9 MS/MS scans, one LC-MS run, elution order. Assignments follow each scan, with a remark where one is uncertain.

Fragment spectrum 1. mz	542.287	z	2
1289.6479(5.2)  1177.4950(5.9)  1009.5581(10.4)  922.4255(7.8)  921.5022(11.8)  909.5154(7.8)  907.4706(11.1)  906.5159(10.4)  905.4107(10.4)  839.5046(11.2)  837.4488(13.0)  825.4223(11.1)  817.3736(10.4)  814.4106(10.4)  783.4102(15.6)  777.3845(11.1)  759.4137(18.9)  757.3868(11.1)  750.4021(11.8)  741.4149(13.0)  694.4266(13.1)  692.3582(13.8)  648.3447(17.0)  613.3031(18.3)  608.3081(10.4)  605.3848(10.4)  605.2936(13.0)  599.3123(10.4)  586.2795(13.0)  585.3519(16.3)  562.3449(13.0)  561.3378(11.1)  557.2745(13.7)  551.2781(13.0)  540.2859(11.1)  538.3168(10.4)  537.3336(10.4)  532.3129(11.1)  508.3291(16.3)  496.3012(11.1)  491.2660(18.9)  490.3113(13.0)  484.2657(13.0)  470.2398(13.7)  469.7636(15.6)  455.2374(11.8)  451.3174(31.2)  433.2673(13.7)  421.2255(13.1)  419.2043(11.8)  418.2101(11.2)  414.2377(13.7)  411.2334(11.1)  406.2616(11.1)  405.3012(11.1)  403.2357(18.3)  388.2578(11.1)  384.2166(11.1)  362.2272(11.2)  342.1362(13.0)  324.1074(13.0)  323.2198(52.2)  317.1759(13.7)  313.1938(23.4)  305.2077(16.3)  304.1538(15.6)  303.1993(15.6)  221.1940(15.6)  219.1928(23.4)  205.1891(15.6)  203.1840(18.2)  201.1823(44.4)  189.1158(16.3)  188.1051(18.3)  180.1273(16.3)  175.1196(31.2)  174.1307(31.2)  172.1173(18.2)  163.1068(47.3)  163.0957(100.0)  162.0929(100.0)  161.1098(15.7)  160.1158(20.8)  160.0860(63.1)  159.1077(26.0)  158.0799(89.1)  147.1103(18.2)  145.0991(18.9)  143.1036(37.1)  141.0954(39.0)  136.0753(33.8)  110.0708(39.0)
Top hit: no peptide assigned

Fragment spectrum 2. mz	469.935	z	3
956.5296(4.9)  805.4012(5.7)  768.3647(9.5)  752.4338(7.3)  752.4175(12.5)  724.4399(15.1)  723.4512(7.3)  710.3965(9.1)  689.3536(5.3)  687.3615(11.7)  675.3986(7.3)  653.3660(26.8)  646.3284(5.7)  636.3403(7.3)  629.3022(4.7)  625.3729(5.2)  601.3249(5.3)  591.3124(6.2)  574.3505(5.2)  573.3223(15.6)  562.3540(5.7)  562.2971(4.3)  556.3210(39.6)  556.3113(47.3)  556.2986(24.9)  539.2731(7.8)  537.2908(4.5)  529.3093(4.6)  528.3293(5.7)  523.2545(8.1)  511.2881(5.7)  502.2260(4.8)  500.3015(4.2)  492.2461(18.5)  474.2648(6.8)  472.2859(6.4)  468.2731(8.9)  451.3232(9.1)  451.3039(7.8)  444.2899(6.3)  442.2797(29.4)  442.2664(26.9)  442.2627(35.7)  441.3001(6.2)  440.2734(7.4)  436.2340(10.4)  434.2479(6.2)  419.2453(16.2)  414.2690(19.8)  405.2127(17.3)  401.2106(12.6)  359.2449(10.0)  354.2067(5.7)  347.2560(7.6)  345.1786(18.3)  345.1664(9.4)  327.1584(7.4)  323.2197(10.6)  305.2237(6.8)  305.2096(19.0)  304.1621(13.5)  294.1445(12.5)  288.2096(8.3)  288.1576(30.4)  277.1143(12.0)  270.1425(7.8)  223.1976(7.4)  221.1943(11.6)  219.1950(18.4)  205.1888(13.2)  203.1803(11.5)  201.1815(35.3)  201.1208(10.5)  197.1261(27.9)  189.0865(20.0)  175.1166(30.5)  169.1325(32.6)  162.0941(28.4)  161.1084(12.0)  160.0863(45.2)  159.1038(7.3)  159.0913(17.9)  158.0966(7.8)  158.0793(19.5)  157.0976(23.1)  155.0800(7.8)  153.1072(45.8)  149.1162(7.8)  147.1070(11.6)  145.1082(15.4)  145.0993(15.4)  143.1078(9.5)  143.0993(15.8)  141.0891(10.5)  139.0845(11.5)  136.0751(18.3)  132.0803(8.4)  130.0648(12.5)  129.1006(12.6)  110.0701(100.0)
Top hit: none found

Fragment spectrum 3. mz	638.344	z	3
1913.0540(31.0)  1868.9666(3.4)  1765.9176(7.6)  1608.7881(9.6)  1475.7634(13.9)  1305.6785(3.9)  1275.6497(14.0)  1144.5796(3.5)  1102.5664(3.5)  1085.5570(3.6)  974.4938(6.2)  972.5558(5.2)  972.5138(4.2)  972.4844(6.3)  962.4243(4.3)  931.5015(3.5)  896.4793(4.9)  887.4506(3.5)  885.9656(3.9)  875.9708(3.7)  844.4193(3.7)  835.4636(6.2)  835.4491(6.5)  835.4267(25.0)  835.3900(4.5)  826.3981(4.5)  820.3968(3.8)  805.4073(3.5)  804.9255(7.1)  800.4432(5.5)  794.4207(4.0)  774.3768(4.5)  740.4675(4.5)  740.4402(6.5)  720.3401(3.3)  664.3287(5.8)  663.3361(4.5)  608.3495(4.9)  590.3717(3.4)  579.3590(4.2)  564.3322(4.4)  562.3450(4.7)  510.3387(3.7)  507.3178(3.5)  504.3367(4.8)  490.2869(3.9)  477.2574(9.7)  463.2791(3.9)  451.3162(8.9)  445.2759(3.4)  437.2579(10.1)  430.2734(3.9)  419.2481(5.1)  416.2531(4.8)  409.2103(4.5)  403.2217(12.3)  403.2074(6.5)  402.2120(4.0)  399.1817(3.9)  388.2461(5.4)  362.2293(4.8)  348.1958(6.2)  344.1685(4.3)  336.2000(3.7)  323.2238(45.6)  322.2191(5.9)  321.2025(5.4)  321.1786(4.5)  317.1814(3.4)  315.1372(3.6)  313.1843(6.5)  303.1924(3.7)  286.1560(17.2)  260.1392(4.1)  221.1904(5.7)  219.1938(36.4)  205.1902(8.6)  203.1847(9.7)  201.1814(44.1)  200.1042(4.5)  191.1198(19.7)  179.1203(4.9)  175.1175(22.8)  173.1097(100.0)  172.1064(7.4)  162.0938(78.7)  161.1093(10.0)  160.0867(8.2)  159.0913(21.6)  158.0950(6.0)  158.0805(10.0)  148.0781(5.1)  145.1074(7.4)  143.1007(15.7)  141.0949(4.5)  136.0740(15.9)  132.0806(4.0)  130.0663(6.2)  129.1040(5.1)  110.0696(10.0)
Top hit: none found

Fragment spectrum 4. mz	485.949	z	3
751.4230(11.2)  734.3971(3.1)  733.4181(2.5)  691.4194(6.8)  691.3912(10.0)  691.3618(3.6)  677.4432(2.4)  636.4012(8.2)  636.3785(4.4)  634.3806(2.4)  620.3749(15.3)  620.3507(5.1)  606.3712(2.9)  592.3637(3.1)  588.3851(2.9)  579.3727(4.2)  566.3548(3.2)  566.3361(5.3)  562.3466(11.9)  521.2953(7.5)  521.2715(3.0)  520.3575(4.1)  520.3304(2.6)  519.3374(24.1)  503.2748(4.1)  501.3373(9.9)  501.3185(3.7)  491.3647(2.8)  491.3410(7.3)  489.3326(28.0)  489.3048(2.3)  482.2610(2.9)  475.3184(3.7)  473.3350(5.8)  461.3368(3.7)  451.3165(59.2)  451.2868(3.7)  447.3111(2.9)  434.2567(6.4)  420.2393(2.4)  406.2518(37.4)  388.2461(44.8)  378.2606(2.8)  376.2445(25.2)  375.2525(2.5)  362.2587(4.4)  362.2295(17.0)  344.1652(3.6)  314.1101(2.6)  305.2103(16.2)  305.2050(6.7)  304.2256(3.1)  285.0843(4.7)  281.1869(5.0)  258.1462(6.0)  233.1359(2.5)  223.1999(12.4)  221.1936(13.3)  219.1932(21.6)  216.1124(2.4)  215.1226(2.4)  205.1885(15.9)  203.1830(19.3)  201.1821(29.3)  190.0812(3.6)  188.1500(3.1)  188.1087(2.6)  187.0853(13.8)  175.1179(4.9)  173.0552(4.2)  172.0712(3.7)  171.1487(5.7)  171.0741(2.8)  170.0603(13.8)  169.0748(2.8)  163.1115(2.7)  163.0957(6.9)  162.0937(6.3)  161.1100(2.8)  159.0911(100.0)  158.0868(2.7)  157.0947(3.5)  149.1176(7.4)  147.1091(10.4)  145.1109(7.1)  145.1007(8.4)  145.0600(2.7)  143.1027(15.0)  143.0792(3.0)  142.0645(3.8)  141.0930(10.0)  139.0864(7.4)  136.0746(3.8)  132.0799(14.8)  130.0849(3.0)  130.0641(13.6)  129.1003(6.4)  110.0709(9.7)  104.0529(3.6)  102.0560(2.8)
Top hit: (+304.21)-ESLGWQK(+304.21) 0.70
Peak identities:
451.3165,y1
579.3727,y2
434.2567,b1
521.2953,b2
634.3806,b3
691.3912,b4
562.3466,y2-NH3
503.2748,b2-H2O
606.3712,a3
258.1462,internal SLG
102.0560,immonium E
159.0911,immonium W
305.2103,intact tag

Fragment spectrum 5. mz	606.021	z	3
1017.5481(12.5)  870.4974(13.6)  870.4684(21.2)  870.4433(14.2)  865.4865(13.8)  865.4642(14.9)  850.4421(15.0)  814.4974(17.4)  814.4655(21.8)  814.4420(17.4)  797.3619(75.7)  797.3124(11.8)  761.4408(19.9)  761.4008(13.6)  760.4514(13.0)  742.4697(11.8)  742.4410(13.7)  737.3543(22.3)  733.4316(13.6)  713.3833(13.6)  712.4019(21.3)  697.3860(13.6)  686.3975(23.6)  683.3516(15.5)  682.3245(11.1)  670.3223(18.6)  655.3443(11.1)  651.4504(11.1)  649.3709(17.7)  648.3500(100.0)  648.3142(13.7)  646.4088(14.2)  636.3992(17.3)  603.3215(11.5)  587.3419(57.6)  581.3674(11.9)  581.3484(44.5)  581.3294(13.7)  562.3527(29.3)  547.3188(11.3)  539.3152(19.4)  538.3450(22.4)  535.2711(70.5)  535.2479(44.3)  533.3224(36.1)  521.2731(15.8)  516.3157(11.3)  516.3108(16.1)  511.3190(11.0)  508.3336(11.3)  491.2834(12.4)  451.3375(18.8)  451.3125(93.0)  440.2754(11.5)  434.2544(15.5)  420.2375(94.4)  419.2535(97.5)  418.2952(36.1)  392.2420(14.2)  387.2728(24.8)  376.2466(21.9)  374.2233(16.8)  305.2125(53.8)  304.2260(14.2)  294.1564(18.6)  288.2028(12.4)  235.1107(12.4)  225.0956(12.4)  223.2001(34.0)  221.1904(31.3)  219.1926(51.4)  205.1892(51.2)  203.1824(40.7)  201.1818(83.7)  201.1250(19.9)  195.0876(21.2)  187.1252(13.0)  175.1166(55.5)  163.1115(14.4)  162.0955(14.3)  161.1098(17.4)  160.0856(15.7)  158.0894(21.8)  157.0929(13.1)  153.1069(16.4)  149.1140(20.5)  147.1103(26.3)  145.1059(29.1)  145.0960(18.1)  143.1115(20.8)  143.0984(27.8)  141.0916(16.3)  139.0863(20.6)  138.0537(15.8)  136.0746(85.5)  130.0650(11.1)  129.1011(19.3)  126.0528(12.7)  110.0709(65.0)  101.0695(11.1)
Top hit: (+304.21)-NPAVQFLYQK(+304.21) 0.45
Peak identities:
451.3125,y1
742.4410,y3
434.2544,y8^3
419.2535,b1
516.3108,b2
587.3419,b3
686.3975,b4
814.4655,b5
562.3527,y2-NH3
101.0695,immonium Q
136.0746,immonium Y
305.2125,intact tag

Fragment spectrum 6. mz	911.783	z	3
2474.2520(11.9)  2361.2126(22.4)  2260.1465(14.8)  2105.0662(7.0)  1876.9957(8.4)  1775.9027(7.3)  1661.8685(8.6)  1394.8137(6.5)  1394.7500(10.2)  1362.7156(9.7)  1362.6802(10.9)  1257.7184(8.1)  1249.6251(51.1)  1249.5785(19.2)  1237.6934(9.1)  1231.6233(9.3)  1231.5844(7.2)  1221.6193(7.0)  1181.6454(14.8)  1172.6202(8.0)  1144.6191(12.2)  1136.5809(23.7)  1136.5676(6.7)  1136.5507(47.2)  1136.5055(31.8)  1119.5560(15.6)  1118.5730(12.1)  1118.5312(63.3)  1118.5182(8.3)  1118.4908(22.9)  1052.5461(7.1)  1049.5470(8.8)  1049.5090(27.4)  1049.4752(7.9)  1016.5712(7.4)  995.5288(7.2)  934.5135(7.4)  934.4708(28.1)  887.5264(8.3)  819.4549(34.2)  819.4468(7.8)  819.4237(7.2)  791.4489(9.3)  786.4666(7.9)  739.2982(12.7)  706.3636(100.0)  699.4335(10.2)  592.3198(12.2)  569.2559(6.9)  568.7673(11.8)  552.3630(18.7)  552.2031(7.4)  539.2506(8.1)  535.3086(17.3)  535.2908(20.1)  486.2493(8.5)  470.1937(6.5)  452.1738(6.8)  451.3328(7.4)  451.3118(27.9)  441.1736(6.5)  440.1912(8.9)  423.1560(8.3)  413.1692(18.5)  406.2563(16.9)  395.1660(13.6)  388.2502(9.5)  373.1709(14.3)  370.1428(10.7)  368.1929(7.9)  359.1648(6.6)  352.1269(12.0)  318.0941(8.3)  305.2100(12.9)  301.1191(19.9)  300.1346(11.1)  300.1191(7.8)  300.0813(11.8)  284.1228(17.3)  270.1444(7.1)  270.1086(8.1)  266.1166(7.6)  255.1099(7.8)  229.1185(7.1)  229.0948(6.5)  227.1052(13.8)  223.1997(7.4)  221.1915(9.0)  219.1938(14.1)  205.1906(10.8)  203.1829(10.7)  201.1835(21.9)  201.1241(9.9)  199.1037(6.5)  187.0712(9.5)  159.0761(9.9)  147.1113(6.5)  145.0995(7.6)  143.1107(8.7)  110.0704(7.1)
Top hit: no reliable match

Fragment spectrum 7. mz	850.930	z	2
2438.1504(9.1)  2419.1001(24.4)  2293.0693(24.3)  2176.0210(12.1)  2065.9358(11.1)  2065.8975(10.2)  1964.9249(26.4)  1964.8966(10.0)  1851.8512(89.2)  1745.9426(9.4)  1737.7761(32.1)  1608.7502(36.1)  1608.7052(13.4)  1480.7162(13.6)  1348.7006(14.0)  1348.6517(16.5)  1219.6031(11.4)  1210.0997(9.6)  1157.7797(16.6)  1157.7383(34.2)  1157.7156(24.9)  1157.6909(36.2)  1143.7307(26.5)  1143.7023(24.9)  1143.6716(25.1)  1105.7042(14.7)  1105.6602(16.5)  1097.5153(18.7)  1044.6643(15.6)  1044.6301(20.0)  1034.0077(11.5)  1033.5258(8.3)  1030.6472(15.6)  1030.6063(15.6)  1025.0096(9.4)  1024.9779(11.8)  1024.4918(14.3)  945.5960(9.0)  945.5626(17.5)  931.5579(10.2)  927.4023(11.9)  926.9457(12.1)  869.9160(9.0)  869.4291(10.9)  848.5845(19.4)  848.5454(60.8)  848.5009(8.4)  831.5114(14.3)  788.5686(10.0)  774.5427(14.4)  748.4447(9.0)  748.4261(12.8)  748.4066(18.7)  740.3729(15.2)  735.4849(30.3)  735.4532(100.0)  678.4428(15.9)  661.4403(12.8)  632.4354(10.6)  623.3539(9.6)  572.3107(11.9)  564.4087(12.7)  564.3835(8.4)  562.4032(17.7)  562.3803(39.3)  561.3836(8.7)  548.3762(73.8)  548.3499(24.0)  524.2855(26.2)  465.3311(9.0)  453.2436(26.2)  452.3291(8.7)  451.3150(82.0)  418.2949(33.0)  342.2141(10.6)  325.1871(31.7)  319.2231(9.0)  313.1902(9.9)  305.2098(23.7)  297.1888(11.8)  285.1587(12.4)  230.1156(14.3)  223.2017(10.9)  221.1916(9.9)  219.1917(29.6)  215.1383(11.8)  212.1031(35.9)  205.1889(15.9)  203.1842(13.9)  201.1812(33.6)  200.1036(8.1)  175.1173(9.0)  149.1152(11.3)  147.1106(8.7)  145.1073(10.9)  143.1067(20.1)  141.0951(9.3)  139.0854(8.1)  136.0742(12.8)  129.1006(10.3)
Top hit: unidentified

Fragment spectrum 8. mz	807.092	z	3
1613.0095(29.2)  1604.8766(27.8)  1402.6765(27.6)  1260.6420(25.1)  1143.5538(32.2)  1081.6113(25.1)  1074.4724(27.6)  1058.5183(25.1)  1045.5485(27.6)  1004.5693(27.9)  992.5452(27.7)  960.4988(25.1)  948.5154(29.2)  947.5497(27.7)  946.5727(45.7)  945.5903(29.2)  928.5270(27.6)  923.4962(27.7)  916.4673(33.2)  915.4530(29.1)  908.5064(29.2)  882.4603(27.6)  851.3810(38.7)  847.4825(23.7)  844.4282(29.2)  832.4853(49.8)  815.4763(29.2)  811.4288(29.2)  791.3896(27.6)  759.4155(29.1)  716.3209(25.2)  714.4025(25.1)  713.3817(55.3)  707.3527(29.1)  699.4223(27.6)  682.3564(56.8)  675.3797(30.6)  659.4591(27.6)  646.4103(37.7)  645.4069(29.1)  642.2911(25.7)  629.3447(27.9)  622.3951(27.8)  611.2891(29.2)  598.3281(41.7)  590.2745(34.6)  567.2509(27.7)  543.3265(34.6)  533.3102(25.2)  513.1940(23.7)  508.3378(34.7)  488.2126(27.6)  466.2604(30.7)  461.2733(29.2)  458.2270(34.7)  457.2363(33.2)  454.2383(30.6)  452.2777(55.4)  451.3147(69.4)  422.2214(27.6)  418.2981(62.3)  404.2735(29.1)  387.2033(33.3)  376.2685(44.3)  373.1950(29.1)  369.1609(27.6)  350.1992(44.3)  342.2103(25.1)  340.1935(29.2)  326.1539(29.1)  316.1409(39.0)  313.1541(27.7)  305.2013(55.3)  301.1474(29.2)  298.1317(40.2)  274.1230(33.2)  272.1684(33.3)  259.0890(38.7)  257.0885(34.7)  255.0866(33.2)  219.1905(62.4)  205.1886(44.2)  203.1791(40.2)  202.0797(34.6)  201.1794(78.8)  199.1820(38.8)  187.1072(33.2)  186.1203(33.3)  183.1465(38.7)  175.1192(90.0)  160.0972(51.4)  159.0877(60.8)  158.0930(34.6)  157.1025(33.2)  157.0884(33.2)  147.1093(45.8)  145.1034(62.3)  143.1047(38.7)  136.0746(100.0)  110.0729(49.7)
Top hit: no confident match

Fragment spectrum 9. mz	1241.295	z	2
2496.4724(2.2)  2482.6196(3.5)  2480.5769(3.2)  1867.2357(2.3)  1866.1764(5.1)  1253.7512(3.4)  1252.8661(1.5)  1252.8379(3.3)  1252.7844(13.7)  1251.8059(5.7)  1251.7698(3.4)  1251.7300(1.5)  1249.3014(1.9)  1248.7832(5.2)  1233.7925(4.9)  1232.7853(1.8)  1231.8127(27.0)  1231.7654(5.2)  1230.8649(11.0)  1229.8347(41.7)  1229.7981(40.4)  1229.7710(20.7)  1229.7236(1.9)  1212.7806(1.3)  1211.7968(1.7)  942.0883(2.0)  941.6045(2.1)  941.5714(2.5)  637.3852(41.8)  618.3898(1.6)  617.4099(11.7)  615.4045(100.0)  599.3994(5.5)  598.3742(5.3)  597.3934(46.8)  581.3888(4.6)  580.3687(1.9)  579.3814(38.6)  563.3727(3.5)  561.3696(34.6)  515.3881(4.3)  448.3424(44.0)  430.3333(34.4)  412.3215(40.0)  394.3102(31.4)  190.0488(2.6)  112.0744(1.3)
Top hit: unidentified

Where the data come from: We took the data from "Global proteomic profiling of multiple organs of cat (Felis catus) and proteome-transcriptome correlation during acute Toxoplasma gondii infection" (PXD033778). Biological source: Felis catus. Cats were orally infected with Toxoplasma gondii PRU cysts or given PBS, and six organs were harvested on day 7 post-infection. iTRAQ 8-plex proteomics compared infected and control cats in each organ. Sample conditions: time: 7 days post-infection. Protease: trypsin. Spectra from TripleTOF 5600.